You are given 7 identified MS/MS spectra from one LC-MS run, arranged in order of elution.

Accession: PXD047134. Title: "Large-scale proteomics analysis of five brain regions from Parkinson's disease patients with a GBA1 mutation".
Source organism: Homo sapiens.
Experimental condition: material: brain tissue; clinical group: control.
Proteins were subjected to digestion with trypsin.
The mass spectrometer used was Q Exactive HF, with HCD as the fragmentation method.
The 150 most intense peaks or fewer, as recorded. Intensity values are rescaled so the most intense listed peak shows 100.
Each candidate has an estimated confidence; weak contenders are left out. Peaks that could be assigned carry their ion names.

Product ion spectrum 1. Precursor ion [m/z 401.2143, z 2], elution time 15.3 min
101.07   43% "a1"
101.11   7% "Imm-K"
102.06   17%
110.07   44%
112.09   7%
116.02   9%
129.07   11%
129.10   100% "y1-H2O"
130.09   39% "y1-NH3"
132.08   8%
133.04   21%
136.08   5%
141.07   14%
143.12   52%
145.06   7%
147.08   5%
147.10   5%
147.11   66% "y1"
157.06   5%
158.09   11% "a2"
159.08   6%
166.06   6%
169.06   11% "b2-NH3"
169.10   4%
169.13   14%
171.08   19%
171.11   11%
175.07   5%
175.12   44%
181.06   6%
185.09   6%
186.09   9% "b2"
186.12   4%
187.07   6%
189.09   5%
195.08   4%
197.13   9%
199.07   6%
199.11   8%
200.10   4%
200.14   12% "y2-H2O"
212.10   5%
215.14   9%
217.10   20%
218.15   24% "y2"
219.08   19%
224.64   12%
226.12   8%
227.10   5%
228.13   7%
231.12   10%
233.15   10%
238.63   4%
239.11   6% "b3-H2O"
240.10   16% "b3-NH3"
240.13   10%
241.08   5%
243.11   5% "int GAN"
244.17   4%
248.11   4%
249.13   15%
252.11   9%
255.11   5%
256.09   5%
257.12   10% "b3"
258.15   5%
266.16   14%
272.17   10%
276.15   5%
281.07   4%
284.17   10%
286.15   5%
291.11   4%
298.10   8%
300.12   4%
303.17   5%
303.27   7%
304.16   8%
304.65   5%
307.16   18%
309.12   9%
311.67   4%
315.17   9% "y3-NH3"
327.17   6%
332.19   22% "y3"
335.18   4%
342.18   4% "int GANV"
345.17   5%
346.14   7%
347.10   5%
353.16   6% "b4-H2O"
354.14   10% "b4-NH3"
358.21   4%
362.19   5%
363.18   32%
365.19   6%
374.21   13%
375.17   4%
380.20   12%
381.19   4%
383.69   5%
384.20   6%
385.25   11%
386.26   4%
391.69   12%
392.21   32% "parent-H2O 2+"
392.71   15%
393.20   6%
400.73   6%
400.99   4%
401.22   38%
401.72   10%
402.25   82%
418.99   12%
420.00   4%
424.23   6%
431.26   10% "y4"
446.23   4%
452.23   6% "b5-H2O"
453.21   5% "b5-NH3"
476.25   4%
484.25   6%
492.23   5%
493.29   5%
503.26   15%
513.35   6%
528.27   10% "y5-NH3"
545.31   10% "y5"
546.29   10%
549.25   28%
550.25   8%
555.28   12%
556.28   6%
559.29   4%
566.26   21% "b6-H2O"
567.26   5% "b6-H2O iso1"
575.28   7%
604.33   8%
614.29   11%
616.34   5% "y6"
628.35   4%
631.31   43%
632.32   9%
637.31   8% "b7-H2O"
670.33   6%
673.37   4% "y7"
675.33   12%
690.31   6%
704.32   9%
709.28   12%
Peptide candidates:
* QGANVNAK: firm, 99%
Probable second peptide in the scan: KHNLC[+57.0215]GESEK (3+), giving 266.16 (b2); 276.15 (y2); 380.20 (b3); 492.23 (y4); 493.29 (b4); 549.25 (y5); 709.28 (y6)

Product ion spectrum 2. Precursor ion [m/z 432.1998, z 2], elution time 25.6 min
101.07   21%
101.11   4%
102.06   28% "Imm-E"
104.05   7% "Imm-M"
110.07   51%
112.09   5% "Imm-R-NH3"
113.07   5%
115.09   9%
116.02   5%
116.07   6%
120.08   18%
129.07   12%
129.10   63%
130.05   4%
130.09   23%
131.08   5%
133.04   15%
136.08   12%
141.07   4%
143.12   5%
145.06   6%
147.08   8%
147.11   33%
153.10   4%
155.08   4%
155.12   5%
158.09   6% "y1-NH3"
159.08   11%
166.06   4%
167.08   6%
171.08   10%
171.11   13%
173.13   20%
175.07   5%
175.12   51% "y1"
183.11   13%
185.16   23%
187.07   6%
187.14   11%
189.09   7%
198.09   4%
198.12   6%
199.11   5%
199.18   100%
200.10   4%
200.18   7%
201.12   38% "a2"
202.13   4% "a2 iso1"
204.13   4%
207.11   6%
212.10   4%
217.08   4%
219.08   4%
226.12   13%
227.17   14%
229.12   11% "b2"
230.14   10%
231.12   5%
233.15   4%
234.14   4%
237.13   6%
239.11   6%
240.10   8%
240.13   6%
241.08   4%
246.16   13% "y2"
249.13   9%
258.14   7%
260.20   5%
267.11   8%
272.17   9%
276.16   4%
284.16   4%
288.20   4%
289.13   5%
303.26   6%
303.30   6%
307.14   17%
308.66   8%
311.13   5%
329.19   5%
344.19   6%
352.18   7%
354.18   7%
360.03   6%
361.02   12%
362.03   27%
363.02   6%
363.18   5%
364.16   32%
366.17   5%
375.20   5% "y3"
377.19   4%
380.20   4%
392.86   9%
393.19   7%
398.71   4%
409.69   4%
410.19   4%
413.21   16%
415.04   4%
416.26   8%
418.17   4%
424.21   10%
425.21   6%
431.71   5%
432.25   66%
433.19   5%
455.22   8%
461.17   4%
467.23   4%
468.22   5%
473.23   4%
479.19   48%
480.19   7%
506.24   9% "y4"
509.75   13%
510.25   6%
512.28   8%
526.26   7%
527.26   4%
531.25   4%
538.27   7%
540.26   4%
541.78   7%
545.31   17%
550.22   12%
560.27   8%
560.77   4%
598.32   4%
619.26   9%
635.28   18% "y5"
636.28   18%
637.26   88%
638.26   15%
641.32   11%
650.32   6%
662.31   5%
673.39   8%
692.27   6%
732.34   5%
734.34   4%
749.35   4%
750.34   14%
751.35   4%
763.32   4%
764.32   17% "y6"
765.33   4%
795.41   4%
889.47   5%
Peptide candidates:
* VEEMEAR: good, 90%

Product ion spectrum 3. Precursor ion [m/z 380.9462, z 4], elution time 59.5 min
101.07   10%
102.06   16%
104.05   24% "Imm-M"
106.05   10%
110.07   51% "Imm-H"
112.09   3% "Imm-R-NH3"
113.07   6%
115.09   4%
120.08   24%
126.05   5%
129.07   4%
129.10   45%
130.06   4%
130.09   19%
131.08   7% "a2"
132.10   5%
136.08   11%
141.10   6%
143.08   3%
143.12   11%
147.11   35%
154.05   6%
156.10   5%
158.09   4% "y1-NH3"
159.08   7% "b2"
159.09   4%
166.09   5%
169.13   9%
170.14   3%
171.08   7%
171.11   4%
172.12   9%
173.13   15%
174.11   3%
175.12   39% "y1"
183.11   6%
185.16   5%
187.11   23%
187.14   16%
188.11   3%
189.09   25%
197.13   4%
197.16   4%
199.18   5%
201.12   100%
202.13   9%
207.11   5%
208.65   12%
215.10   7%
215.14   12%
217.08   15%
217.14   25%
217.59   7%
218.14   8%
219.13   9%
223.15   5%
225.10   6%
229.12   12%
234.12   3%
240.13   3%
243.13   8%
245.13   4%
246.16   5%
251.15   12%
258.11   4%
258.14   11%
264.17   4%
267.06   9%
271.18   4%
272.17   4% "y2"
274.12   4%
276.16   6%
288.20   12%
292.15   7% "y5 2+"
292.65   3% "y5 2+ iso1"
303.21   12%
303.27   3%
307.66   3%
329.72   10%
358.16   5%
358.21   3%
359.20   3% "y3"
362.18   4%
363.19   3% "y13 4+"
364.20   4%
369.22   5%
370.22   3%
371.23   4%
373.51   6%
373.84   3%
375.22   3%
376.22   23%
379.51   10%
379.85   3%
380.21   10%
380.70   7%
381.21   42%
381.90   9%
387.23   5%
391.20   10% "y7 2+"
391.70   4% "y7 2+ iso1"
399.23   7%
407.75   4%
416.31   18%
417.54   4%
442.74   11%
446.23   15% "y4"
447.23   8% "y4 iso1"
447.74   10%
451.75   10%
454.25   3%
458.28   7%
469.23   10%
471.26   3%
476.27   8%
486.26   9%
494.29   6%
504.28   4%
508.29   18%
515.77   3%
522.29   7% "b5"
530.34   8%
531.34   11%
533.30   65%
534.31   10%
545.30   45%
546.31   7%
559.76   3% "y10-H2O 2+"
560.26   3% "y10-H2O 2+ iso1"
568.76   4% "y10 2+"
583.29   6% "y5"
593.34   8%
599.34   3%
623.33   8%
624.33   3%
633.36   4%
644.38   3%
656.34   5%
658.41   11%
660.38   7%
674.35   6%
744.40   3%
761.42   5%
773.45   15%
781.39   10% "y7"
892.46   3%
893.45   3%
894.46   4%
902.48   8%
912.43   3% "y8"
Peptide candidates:
* ASLLHSMPTHSSPR: firm, 99%

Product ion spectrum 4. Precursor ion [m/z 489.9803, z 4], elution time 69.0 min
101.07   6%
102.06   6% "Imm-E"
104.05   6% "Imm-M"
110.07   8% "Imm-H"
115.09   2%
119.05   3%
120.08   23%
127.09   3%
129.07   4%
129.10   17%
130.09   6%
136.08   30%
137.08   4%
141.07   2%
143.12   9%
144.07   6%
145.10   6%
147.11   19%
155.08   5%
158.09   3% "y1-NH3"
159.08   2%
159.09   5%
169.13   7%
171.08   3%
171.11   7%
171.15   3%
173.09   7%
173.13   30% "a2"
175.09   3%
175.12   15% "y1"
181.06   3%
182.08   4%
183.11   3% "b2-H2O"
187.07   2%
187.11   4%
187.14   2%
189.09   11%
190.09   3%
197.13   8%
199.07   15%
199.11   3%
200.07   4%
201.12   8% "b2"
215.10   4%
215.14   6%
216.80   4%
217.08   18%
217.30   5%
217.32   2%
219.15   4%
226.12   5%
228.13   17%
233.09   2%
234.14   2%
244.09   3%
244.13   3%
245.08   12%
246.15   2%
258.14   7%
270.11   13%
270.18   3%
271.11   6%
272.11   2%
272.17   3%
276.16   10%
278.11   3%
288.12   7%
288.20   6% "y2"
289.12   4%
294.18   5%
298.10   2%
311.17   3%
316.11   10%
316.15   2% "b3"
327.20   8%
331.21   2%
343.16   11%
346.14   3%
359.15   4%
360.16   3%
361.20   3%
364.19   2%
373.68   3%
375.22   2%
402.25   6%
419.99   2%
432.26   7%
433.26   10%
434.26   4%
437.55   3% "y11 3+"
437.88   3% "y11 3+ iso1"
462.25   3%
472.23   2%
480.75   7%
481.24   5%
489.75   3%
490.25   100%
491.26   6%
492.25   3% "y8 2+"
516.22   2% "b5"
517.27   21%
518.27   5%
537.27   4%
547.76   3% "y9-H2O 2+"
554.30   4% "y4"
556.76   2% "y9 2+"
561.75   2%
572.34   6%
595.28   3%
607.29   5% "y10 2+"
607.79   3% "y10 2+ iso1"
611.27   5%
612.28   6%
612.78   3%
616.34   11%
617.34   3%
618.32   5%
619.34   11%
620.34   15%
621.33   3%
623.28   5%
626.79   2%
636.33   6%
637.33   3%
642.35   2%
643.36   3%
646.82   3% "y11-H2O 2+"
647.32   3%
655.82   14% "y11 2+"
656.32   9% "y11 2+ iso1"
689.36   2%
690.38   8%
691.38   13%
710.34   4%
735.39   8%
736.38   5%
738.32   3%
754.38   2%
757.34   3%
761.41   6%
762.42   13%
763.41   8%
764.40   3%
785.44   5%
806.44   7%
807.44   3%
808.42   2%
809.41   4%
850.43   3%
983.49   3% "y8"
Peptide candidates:
* SLDEAMPTEGEKDHELR: good, 90%
Probable second peptide in the scan: ATAVVDGAFK (2+), giving 147.11 (y1); 173.09 (b2); 244.13 (b3); 294.18 (y2); 537.27 (y5); 636.33 (y6); 806.44 (y8)

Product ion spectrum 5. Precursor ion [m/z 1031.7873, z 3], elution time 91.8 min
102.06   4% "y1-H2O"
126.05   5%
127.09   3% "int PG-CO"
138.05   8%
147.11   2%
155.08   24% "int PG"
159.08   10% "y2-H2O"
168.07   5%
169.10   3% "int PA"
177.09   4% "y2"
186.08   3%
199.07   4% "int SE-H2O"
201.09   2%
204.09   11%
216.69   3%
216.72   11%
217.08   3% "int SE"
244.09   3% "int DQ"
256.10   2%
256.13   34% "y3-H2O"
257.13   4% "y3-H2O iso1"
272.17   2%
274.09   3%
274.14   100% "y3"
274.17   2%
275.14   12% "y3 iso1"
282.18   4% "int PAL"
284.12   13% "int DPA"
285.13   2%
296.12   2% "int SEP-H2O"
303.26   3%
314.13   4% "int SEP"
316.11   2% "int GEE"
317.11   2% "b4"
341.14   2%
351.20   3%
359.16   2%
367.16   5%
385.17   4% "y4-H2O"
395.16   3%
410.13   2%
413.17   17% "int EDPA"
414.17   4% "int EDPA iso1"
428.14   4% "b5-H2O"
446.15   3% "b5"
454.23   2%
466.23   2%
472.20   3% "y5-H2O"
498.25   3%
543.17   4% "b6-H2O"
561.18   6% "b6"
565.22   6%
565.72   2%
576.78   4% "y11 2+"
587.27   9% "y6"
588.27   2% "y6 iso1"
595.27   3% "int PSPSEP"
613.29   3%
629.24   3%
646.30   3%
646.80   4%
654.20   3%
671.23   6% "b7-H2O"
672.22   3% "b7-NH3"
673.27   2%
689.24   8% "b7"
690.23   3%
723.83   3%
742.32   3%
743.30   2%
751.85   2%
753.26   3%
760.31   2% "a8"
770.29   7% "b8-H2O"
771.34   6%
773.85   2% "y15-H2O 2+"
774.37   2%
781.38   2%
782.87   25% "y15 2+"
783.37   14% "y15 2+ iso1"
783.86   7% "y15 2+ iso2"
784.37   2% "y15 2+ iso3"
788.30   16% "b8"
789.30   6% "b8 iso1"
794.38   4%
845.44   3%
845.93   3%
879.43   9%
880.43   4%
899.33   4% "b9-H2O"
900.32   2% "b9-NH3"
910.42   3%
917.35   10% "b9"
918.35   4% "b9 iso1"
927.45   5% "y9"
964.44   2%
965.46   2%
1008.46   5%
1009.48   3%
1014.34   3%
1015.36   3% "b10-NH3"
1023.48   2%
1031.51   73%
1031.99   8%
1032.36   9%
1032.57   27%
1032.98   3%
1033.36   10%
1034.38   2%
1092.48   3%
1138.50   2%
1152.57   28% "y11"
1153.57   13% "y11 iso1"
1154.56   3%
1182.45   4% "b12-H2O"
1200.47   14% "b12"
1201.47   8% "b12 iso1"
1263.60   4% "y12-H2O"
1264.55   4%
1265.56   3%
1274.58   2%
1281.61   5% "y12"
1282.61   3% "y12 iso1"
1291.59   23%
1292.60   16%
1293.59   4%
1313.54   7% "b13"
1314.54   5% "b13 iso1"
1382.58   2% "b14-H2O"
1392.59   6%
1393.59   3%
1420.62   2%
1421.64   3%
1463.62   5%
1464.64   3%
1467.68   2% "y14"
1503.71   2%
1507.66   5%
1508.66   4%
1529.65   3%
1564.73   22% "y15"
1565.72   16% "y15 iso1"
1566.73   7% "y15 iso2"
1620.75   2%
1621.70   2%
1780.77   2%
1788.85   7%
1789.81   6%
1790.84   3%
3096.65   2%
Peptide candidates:
* DGGSEDQVEDPALSEPGEEPQRPSPSEPGT: firm, 99%

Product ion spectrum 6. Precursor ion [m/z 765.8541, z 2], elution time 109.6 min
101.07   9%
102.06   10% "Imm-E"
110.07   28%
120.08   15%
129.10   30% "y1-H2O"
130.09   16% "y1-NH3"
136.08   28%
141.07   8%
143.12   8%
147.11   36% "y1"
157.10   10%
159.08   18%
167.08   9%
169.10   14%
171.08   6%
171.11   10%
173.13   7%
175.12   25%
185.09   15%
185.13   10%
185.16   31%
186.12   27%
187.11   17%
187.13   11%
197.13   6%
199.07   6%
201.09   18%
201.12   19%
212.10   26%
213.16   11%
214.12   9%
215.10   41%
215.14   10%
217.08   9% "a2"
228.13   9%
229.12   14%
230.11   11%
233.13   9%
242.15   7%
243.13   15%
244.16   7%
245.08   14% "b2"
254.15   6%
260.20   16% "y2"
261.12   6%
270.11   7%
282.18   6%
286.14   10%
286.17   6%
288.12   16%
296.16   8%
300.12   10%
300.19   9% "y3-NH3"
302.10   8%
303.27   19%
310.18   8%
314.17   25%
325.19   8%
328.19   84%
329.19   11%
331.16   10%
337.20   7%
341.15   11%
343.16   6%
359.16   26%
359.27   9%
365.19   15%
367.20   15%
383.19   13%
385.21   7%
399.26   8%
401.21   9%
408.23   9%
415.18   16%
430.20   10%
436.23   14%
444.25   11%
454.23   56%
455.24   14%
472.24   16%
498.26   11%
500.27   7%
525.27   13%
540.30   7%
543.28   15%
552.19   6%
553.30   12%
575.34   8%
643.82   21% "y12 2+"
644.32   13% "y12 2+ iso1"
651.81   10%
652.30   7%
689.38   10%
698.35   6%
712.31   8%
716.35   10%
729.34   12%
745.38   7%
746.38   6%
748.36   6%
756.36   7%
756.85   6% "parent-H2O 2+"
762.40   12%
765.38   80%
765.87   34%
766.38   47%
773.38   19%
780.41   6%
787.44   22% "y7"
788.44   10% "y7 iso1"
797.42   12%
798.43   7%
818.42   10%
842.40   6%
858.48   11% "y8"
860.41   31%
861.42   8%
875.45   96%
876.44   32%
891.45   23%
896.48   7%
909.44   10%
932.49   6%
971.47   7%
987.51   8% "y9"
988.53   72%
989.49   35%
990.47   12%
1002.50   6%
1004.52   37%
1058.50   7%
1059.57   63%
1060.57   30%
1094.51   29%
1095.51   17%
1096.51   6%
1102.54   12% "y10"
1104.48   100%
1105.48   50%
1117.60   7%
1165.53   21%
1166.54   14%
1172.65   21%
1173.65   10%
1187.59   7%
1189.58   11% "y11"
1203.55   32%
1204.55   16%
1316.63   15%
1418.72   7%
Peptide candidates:
* DEPSDEAPMELGLK: good, 90%
Probable second peptide in the scan: ASAELALGENSEVLK (2+), giving 159.08 (b2); 230.11 (b3); 359.16 (b4); 359.27 (y3); 472.24 (b5); 543.28 (b6); 575.34 (y5); 689.38 (y6); 875.45 (y8); 988.53 (y9); 1059.57 (y10); 1172.65 (y11)

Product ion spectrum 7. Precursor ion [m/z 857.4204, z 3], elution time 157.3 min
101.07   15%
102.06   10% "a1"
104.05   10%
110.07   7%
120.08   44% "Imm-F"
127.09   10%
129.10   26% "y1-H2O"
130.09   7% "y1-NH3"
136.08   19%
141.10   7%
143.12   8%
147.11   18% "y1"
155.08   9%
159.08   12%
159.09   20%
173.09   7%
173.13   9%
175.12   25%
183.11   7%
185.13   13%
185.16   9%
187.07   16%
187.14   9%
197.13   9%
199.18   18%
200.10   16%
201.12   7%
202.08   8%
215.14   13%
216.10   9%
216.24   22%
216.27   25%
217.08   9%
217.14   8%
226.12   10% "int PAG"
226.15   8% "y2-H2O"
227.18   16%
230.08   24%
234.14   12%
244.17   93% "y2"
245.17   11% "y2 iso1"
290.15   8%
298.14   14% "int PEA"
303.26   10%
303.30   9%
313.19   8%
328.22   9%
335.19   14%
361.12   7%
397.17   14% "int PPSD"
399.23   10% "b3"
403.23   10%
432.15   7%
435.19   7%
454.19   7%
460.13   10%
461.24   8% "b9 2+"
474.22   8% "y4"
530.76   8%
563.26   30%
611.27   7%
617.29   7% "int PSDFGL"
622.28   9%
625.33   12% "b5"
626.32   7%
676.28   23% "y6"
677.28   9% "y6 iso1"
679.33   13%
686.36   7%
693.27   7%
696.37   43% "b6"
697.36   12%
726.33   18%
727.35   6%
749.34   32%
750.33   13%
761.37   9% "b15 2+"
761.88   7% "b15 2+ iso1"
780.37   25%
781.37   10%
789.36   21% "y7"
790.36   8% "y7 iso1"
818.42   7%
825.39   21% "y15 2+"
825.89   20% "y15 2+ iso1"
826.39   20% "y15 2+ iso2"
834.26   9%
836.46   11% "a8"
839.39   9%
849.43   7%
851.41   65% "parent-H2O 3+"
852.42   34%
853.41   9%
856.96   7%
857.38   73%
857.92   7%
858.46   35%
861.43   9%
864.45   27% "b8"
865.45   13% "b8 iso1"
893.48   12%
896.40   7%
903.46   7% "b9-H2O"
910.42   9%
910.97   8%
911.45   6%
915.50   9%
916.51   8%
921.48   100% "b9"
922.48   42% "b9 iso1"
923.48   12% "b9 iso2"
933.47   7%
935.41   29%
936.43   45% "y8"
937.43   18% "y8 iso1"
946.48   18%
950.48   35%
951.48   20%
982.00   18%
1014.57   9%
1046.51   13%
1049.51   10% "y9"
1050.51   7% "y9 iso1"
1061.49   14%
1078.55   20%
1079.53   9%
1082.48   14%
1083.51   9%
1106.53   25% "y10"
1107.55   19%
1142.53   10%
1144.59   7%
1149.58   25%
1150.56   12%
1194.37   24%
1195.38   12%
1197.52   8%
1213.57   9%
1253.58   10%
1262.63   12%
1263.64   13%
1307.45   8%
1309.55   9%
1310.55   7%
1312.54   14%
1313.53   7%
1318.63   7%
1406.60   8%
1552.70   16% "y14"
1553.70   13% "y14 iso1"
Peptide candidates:
* ERIPEAPAGPPSDFGLFLSDDDPK: firm, 99%
Probable second peptide in the scan: NDDDSSEAMNDILAQVATNTETSK (3+), giving 230.08 (b2); 234.14 (y2); 335.19 (y3); 460.13 (b4); 679.33 (y6); 780.37 (y7); 950.48 (y9)